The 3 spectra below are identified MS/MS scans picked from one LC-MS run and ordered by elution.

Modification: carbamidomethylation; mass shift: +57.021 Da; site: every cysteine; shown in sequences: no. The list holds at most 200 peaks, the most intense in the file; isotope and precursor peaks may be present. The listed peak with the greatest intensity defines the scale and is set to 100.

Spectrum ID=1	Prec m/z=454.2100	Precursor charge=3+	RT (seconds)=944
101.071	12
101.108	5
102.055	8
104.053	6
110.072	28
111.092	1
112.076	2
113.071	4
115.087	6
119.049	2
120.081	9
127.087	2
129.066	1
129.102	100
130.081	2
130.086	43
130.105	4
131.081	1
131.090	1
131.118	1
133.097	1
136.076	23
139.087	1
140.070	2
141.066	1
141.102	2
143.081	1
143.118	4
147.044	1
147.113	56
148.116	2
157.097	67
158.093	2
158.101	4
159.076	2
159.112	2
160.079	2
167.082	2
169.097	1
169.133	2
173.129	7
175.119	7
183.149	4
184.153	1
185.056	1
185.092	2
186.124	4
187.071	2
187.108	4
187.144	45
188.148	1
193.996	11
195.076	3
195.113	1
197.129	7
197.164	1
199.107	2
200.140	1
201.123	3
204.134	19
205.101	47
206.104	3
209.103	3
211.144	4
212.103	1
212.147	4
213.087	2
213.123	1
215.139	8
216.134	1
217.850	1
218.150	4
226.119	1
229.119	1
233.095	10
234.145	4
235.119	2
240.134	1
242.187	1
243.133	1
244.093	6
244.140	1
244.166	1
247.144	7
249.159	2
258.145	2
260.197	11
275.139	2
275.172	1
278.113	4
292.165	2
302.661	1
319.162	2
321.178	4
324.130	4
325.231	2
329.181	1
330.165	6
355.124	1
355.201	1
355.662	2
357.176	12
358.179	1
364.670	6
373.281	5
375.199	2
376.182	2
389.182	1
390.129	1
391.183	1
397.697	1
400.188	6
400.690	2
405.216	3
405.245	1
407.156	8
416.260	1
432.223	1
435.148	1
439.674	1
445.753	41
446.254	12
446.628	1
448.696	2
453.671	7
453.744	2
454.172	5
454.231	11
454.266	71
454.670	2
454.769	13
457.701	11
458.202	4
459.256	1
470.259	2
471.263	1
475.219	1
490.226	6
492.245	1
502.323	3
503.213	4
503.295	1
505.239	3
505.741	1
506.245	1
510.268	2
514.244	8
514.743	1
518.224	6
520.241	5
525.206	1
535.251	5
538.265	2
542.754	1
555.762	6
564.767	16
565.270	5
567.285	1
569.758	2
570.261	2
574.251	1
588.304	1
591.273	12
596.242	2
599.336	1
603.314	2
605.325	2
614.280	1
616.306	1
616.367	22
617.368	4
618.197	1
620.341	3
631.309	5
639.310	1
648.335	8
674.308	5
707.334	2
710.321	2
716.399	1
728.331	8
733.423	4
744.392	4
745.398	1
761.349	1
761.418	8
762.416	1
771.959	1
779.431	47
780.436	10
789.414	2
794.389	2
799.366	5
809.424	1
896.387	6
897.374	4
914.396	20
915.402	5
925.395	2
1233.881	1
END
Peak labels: y1 +K (147.113), y2 +G (204.134), y3 +N(deam) (319.162), y4 +G (376.182), y5 +N (490.226), y6 +T (591.273), y7 +H (728.331), y7++ (364.670), y8 +A (799.366), y8++ (400.188), y9 +D (914.396), y9++ (457.701), y10++ +I (514.244), y11++ +T (564.767), b2 +TM (233.095), y1-H2O (129.102), y1-NH3 (130.086), y2-H2O (186.124), y2-NH3 (187.108), y6-NH3 (574.251), y7-H2O (710.321), y7-H2O++ (355.662), y8-H2O++ (391.183), y9-H2O (896.387), y9-NH3 (897.374), y9-H2O++ (448.696), y10-H2O++ (505.239), y11-H2O++ (555.762), a2 (205.101), DAH internal (324.130), TID internal (330.165), imm(K) (101.108), imm(M) (104.053), imm(H) (110.072), y1-H2O 13C (130.105), y1-NH3 13C (131.090), y1 13C (148.116), a2 13C (206.104), y8++ 13C (400.690), y9++ 13C (458.202), y10-H2O++ 13C (505.741), y10-H2O++ 13C2 (506.245), y10++ 13C (514.743), y11++ 13C (565.270), y9 13C (915.402)
Best candidate: TMTIDAHTNGN(deam)GK (confidence 0.99)
PTMs: deamidation on N11
Precursor mass error: -0.5 ppm
Matched intensity: 39%
Residues the ladder does not order: T1-M2

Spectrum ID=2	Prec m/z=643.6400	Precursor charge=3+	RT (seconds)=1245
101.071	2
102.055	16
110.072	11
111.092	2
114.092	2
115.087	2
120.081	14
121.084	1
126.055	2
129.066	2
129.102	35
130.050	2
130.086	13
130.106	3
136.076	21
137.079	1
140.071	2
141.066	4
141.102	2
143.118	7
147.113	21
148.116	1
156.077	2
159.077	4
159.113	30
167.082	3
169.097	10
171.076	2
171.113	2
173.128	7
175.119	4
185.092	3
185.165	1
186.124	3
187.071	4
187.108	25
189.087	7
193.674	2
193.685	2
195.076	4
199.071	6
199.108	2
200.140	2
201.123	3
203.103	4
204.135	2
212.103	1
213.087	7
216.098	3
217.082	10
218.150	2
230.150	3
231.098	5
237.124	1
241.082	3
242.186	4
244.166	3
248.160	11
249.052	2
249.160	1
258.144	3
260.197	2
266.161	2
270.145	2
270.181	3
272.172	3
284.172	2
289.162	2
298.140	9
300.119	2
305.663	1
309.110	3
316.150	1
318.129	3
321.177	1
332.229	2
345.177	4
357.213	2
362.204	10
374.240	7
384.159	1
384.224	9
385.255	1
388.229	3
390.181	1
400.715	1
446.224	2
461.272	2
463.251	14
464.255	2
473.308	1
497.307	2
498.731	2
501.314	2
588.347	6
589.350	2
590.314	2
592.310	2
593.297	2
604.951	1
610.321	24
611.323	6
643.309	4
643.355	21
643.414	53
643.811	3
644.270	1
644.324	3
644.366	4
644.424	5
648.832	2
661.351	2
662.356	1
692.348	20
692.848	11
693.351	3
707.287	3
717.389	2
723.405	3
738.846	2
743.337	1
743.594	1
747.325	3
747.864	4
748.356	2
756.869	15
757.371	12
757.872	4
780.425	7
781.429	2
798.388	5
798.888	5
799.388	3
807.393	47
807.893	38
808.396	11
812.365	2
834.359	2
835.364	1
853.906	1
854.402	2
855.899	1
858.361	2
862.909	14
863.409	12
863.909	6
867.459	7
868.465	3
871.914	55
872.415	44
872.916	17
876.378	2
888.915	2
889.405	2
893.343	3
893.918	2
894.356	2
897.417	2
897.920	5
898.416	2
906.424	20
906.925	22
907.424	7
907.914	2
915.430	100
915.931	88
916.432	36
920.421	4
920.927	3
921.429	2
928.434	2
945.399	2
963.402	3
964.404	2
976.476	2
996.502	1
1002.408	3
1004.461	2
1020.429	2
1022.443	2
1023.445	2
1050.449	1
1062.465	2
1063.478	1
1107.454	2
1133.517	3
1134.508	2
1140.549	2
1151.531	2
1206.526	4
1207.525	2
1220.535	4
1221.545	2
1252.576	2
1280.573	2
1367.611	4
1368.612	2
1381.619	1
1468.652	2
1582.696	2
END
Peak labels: y1 +K (147.113), y2 +T (248.160), y3 +N (362.204), y4 +T (463.251), y5 +F (610.321), y5++ (305.663), y6 +I (723.405), y7 +G (780.425), y8 +S (867.459), y9 +E (996.502), y11 +GS (1140.549), y12++ +R (648.832), y13++ +S (692.348), y14++ +E (756.869), y15++ +T (807.393), y16++ +E (871.914), y17++ +S (915.430), b2 +VS (187.108), b3 +E (316.150), b10 (1062.465), b12 +SG (1206.526), y1-H2O (129.102), y1-NH3 (130.086), y2-H2O (230.150), y3-NH3 (345.177), y4-NH3 (446.224), y5-H2O (592.310), y5-NH3 (593.297), y14-H2O++ (747.864), y14-NH3++ (748.356), y15-H2O++ (798.388), y16-H2O++ (862.909), y17-H2O++ (906.424), b2-H2O (169.097), b3-H2O (298.140), a2 (159.113), GI-CO internal (143.118), GI internal (171.113), SE-CO internal (189.087), SE-H2O internal (199.071), ET-CO internal (203.103), ET-H2O internal (213.087), TN internal (216.098), SE internal (217.082), ET internal (231.098), SGI internal (258.144), SET-H2O internal (300.119), SET internal (318.129), imm(E) (102.055), imm(F) (120.081), imm(F) 13C (121.084), y1-H2O 13C (130.106), y1 13C (148.116), y4 13C (464.255), y5 13C (611.323), y13++ 13C (692.848), y13++ 13C2 (693.351), y14++ 13C (757.371), y14++ 13C2 (757.872), y7 13C (781.429), y15-H2O++ 13C (798.888), y15-H2O++ 13C2 (799.388), y15++ 13C (807.893), y15++ 13C2 (808.396), y16-H2O++ 13C (863.409), y16-H2O++ 13C2 (863.909), y8 13C (868.465), y16++ 13C (872.415), y16++ 13C2 (872.916), y17-H2O++ 13C (906.925), y17-H2O++ 13C2 (907.424), y17++ 13C (915.931), y17++ 13C2 (916.432), b10 13C (1063.478), b12 13C (1207.525)
Best candidate: VSETESRGSESGIFTNTK (confidence 0.90)
PTMs: none
Precursor mass error: -7.3 ppm
Matched intensity: 71%
Residues the ladder does not order: G8-S9

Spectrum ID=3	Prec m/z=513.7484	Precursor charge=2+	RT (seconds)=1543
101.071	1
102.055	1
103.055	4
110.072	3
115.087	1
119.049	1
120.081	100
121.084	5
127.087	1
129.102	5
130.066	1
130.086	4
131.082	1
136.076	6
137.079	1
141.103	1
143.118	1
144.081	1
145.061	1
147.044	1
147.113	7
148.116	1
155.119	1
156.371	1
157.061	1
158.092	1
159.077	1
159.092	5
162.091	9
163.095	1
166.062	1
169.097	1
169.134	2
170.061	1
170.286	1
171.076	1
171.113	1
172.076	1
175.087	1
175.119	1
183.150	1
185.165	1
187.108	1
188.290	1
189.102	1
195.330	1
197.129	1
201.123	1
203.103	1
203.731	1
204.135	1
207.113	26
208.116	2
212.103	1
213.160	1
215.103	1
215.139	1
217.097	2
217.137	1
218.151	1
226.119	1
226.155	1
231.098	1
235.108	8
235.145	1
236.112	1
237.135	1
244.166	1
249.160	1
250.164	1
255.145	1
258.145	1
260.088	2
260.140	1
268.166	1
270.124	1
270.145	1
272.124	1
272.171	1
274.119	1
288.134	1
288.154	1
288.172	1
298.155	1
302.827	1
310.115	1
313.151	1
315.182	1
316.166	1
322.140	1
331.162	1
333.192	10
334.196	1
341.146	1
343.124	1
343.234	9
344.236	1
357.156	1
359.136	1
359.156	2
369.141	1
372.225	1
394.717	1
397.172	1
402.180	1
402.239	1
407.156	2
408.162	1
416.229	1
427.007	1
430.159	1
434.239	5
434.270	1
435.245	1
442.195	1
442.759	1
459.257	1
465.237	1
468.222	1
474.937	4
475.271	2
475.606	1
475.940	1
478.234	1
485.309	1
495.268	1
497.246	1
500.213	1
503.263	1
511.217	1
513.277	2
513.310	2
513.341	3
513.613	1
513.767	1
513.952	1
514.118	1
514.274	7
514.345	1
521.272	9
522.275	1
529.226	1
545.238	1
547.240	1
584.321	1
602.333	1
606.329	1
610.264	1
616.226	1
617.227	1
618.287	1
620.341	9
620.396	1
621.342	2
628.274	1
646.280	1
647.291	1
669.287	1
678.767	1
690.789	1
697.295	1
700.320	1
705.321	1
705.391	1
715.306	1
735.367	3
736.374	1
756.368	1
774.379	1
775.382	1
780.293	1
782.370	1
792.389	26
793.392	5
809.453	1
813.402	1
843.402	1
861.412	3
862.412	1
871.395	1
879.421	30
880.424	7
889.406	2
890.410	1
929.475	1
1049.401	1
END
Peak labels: y1 +K (147.113), y2 +W (333.192), y3 +T (434.239), y4 +S (521.272), y5 +V (620.341), y6 +D (735.367), y7 +G (792.389), y8 +S (879.421), b2 +FS (235.108), b4 +GD (407.156), y1-H2O (129.102), y1-NH3 (130.086), y2-H2O (315.182), y2-NH3 (316.166), y3-H2O (416.229), y4-H2O (503.263), y5-H2O (602.333), y7-H2O (774.379), y8-H2O (861.412), b2-H2O (217.097), b3-H2O (274.119), a2 (207.113), SG internal (145.061), VS-H2O internal (169.097), VS internal (187.108), DV internal (215.103), SGD internal (260.088), TW-CO internal (260.140), TW-H2O internal (270.124), VST-H2O internal (270.145), GDV internal (272.124), TW internal (288.134), VST internal (288.154), SGDV internal (359.156), imm(F) (120.081), imm(W) (159.092), imm(F) 13C (121.084), y1 13C (148.116), a2 13C (208.116), b2 13C (236.112), y2 13C (334.196), b4 13C (408.162), y3 13C (435.245), y4 13C (522.275), y5 13C (621.342), y6 13C (736.374), y7-H2O 13C (775.382), y7 13C (793.392), y8-H2O 13C (862.412), y8 13C (880.424)
Best candidate: FSGDVSTWK (confidence 0.99)
PTMs: none
Precursor mass error: +0.4 ppm
Matched intensity: 72%
Residues the ladder does not order: none

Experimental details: Sample from Homo sapiens. Sample details: material: blood plasma; clinical group: obesity; extract: undepleted plasma digest. These are HCD spectra.